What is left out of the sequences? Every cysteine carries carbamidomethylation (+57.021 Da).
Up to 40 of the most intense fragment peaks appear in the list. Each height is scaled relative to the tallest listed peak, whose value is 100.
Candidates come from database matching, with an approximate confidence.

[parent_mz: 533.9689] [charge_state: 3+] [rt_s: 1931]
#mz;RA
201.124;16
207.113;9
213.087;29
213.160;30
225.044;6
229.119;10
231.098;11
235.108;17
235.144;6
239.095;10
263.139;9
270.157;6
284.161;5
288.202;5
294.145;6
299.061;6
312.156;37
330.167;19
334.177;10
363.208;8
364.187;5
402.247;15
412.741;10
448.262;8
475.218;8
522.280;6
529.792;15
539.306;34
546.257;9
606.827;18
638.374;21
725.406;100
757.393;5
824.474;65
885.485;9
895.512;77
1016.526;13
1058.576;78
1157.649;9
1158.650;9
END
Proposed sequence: IVETVYAVSVHNIR 0.99
PTMs: none; Observed mass: 1598.885 Da; Order not shown by the fragments: I1-V2, E3-T4, I13-R14
Identified fragments:
288.202: y2
402.247: y3
539.306: y4
270.157: y4++
638.374: y5
725.406: y6
363.208: y6++
824.474: y7
412.741: y7++
895.512: y8
448.262: y8++
1058.576: y9
529.792: y9++
1157.649: y10
213.160: b2
522.280: y4-NH3
201.124: internal TV
207.113: internal YA-CO
213.087: internal ET-H2O
229.119: internal VE
231.098: internal ET
235.108: internal YA
235.144: internal VY-CO
263.139: internal VY
312.156: internal VET-H2O
330.167: internal VET
334.177: internal VYA
364.187: internal TVY
1158.650: y10 isotope

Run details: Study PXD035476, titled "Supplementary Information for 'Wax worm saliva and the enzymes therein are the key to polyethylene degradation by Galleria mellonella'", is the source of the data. The sample is from Galleria mellonella. Sample details: material: saliva; time: larva; medium: beeswax. Protease for the digest: trypsin. Analysis was carried out on Q Exactive HF.